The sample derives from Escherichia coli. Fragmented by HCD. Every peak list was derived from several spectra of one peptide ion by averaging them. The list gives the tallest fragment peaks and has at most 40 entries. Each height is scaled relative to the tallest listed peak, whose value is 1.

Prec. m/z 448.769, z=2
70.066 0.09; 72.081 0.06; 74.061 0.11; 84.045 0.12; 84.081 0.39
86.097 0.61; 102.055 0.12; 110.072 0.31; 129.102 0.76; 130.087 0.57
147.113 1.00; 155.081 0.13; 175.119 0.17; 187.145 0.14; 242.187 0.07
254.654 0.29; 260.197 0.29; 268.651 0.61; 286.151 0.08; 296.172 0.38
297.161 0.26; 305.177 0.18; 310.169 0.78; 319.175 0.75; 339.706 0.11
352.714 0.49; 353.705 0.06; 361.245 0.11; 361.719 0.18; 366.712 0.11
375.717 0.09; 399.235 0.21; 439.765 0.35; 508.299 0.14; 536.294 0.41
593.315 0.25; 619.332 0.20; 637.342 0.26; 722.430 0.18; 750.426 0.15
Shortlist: {"RELHTIK": 0.99}
Modified residues: none
Calculated monoisotopic mass: 895.5240 Da
Intensity explained: 76%
Cleavages seen: 5 of 6
Protein: RNA polymerase-associated protein RapA (rapA, P60240)
Stretches of unproven order: R1-E2
Identified fragments:
74.061	imm T
84.045	imm E-H2O
84.081	imm K-NH3
86.097	imm L/I
102.055	imm E
110.072	imm H
129.102	y1-H2O
130.087	y1-NH3
147.113	y1
242.187	y2-H2O
260.197	y2
268.651	b4 2+
286.151	b2
310.169	b5-H2O 2+
319.175	b5 2+
361.245	y3
366.712	b6-H2O 2+
375.717	b6 2+
399.235	b3
439.765	precursor-H2O 2+
508.299	a4
536.294	b4
619.332	b5-H2O
637.342	b5
722.430	a6
750.426	b6